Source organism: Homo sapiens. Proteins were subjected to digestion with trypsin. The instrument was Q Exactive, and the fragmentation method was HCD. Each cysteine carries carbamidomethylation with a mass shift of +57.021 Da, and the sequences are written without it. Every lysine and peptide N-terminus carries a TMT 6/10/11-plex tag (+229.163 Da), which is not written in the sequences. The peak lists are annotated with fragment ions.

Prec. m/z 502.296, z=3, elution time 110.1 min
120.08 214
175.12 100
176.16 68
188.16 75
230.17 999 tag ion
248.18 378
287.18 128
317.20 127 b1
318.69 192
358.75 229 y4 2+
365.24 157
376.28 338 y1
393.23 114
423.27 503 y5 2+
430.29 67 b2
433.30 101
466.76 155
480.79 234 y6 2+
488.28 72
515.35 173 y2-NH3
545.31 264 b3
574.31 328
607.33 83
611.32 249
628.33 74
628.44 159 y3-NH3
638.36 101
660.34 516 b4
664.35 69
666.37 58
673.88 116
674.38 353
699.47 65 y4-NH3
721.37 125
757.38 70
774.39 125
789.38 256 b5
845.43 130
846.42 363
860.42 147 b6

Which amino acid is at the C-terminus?
K = lysine.

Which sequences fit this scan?
* SIDDEALRK (confident)

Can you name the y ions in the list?
y1, y4, y5 and y6.